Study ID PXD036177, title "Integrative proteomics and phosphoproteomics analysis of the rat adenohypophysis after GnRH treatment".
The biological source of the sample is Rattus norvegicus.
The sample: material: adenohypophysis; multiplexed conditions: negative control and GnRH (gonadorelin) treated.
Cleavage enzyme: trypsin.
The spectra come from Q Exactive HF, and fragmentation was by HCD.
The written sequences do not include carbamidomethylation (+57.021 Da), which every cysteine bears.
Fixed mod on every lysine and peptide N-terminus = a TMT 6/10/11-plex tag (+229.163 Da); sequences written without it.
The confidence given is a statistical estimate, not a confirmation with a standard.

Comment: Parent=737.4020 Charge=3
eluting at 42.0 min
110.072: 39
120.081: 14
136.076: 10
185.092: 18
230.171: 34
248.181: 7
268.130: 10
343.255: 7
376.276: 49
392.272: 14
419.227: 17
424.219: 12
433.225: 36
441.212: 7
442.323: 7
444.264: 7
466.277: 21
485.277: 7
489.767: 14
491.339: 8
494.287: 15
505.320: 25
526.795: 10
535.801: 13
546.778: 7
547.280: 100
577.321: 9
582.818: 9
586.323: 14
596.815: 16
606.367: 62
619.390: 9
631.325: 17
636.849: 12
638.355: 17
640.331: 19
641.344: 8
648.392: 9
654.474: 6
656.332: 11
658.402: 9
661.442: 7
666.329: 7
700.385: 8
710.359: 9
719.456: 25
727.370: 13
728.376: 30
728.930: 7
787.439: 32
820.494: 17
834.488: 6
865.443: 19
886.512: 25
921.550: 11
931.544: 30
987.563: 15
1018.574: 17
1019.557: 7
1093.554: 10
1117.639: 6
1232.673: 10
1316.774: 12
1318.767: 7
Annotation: no ion series assigned
Top candidate: no confident match